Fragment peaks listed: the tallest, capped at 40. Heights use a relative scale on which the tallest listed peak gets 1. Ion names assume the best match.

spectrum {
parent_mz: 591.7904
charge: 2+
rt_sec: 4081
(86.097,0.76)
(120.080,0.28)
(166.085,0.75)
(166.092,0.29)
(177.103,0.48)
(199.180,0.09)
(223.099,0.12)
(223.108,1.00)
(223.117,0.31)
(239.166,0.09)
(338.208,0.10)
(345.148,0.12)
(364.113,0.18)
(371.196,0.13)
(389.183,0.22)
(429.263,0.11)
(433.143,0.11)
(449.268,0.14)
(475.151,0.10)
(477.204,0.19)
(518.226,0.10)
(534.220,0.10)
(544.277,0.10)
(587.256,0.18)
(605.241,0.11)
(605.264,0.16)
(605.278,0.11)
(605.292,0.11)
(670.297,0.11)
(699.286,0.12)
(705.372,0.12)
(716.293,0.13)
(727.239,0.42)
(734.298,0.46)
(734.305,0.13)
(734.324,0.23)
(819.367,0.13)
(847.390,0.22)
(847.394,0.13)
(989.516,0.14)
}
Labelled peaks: y(1)+ (166.085) | y(2)+ (223.108) | y(4)+ (449.268) | b(3)+ (364.113) | b(4)+ (477.204) | b(5)+ (605.264) | b(6)+ (734.305) | b(7)+ (847.390) | b(5)-H2O+ (587.256) | b(6)-H2O+ (716.293) | internal-LQE (371.196) | internal-M[Oxidation]LQ (389.183) | internal-EM[Oxidation]LQ (518.226) | imm. L/I (86.097) | imm. F (120.080)
Call: SEM[Oxidation]LQELLGF (confidence 99%)
Mods: oxidation on M3
Chemical formula: C52H83N11O18S
Calculated monoisotopic mass: 1181.5638 Da
Precursor mass error: +2.0 ppm
Share of listed intensity explained: 51%
Cleavages seen: 7 of 9
Order not fixed by the main ion series: S1-M3

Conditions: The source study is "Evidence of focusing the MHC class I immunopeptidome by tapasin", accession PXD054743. Sampled organism(s): Homo sapiens. Experimental condition: strain: LCL 721.220; material: B-lymphoblast cell line; genotype: HLA-B*44:05 with tapasin; extract: MHC class I immunoaffinity purified peptides, acid eluted; fraction: 4. Data were acquired on peptides that had not been treated with a protease. The instrument was TripleTOF 5600.